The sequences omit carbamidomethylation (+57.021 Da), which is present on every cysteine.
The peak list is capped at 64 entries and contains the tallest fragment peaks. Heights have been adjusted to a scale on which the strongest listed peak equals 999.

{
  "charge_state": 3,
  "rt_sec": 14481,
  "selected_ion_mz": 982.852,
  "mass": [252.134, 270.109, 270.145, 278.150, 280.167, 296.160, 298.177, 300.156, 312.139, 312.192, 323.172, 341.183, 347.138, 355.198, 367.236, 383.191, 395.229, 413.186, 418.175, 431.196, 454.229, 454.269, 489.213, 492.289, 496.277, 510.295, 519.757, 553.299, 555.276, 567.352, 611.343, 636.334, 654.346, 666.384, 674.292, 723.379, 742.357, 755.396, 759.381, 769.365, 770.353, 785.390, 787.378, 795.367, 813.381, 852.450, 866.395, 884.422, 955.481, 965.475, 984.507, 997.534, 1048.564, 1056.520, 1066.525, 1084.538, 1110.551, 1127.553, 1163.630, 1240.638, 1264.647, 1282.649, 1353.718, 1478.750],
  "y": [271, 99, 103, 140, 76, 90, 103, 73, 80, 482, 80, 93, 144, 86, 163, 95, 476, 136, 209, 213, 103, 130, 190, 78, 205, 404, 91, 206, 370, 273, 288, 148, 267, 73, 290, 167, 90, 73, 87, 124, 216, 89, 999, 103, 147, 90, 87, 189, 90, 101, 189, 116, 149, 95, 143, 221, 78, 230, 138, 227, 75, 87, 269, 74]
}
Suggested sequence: AM[+15.9949]QAAGQIPATALLPTMTPDGLAVTPTPVP (99%)
Modified residues: oxidation on M2
Chemical formula: C130H216N32O41S2
Explained intensity: 68%
Bonds covered: 14 of 29
Protein match: Splicing factor U2AF 65 kDa subunit (U2AF2, P26368)
Location: 109-138
Precursor neutral mass: 2945.534 Da
Interpreted peaks: PAT-H2O internal 252.134 | PDG internal 270.109 | PAT internal 270.145 | PTP-H2O internal 278.150 | VTP-H2O internal 280.167 | PTP internal 296.160 | VTP internal 298.177 | TPT internal 300.156 | y3 312.192 | PATA internal 341.183 | b3 347.138 | PDGL internal 383.191 | y4-H2O 395.229 | b4 418.175 | PTMT internal 431.196 | PDGLA internal 454.229 | PATAL internal 454.269 | b5 489.213 | y5 510.295 | PDGLAV internal 553.299 | PATALL internal 567.352 | y6 611.343 | b7 674.292 | b8-CH4SO 723.379 | a8 759.381 | b8-H2O 769.365 | b8-NH3 770.353 | b8 787.378 | b9 884.422 | y11-H2O 1048.564 | b11 1056.520 | b12 1127.553 | y12 1163.630 | b13 1240.638 | b14 1353.718 | y15-H2O 1478.750

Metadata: Species: Homo sapiens. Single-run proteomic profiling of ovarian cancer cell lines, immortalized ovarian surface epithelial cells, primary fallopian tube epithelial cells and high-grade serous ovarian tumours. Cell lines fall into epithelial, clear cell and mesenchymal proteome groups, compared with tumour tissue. The sample: material: cell line; strain: OVCAR5. Peptide fragmentation: HCD.